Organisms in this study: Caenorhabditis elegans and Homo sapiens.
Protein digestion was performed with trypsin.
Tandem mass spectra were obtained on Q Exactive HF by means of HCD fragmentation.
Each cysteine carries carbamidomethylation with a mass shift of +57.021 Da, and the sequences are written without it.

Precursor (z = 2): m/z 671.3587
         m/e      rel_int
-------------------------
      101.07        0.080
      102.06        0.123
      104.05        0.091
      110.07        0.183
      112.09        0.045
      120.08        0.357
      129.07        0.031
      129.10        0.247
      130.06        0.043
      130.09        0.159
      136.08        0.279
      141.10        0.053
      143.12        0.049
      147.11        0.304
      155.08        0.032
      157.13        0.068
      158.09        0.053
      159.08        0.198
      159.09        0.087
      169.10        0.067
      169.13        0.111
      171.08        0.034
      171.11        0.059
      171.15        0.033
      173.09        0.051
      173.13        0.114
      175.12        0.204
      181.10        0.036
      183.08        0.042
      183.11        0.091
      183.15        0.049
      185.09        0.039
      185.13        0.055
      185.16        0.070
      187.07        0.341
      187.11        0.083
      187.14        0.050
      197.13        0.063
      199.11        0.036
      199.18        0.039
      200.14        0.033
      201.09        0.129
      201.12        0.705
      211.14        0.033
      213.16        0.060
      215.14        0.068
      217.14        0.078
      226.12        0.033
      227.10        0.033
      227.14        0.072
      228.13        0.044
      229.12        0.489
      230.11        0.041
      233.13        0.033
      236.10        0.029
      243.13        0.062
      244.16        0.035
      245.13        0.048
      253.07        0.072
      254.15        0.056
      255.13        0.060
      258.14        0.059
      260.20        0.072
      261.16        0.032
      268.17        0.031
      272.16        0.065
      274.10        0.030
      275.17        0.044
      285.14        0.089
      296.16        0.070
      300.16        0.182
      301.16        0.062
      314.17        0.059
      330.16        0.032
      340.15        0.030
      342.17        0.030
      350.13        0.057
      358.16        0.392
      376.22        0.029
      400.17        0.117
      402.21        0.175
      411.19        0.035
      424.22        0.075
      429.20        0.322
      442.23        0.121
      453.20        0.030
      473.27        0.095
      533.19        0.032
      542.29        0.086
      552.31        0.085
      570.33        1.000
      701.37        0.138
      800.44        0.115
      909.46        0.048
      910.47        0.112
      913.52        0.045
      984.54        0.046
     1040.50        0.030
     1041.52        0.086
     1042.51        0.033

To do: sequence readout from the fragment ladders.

In neutral form, the 2+ precursor at m/z 671.3587 has a mass of 1340.703 Da.

The y series goes from the C-terminus, and its starting value is water plus a proton (19.018):
y1 147.11: +128.09 = K
y2 275.17: +128.06 = Q
y3 376.22: +101.05 = T
y4 473.27: +97.05 = P
y5 570.33: +97.06 = P
y6 701.37: +131.04 = M
y7 800.44: +99.07 = V
y8 913.52: +113.08 = L/I
From the final y ion to the whole peptide (MH+): 428.19 = unidentified residues

b series, N-terminal residue first, counted from a proton (1.007):
b2 229.12: +228.11 = tentatively D + L/I, or E + V, or M + P, order unknown
b3 358.16: +129.04 = E
b4 429.20: +71.04 = A
b5 542.29: +113.09 = L/I

Putting the steps together: <gap 228.11>EALVMPPTQK. This is not a full sequence. Leu and Ile weigh the same, so both are written L.

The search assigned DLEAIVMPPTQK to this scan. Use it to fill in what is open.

228.11 = DL (calculated 228.111)
The whole peptide comes to 1340.701 Da, against 1340.703 measured.

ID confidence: firm
Annotated peaks:
  101.07 immonium Q
  102.06 immonium E
  104.05 immonium M
  129.10 y1-H2O
  130.09 y1-NH3
  147.11 y1
  157.13 int. AI-CO
  171.11 int. PT-CO
  173.09 int. EA-CO
  181.10 int. PT-H2O
  183.08 int. EA-H2O
  185.13 int. AI
  185.16 int. IV-CO
  199.11 int. PT
  201.09 int. EA
  201.12 a2
  213.16 int. IV
  215.14 int. LE-CO
  229.12 b2
  230.11 int. TQ
  243.13 int. LE
  258.14 y2-NH3
  275.17 y2
  296.16 int. PPT
  314.17 int. LEA
  330.16 a3
  340.15 b3-H2O
  358.16 b3
  376.22 y3
  411.19 b4-H2O
  424.22 int. PPTQ
  429.20 b4
  473.27 y4
  542.29 b5
  552.31 y5-H2O
  570.33 y5
  701.37 y6
  800.44 y7
  913.52 y8